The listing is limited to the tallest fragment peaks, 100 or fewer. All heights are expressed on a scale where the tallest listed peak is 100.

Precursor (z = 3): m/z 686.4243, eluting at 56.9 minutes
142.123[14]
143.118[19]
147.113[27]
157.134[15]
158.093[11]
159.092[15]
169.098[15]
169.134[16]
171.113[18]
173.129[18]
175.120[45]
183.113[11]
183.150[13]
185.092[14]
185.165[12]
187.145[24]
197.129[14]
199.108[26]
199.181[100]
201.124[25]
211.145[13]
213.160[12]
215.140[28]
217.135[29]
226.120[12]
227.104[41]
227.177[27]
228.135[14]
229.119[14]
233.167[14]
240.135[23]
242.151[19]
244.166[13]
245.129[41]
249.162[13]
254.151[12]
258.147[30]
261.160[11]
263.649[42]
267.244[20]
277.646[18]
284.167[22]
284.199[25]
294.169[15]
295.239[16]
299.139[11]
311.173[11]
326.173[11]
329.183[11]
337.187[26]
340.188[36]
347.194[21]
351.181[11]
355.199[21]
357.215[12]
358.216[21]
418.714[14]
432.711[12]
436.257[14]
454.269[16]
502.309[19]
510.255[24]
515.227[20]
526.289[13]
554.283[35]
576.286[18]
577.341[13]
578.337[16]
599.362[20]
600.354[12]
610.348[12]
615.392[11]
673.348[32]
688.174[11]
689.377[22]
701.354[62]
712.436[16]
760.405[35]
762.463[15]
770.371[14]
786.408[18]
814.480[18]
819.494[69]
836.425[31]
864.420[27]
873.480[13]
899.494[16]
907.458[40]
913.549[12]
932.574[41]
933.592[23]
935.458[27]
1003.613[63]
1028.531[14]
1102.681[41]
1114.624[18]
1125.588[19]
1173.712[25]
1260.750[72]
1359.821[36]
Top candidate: LIGLTTVVSAVALGFLAQKR (secure)
Modifications: none | Formula: C95H165N25O25 | Precursor error: +5.0 ppm | Explained intensity: 31% | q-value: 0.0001 | Protein: Amine oxidase (MAOB, H0UV57) | Position in protein: 495-514 | Organism: Cavia porcellus | Measured neutral mass: 2056.251 Da | Order not shown by the fragments: L4-V7, A17-K19
Fragment ions: y1-NH3 = 158.09 | y1 = 175.12 | a2 = 199.18 | b2 = 227.18 | VSA-H2O internal = 240.14 | AVA internal = 242.15 | VSA internal = 258.15 | b3 = 284.20 | SAVA internal = 329.18 | VVSA internal = 357.22 | y4 = 502.31 | y5 = 615.39 | y6 = 762.46 | y7 = 819.49 | y8 = 932.57 | y9 = 1003.61 | y10 = 1102.68 | y11 = 1173.71 | y12 = 1260.75 | y13 = 1359.82
Further peaks fit a co-eluting peptide: RHPYFYAPELLYYAEK (3+), giving y1 = 147.11 | b2 = 294.17 | y3 = 347.19 | b4 = 554.28 | b5 = 701.35 | y6 = 786.41 | b6 = 864.42 | y7 = 899.49 | b7 = 935.46 | y8 = 1028.53 | y9 = 1125.59

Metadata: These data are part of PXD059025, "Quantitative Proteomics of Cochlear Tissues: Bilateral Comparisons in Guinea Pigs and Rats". Species in the dataset: Rattus norvegicus and Cavia porcellus. Sample details: run type: fraction series; material: cochlea (whole tissue); health: healthy; extract: SDS-PAGE in-gel trypsin digest; fraction: gel slice 4. The sample was digested using trypsin. Run on Q Exactive, fragmented with HCD.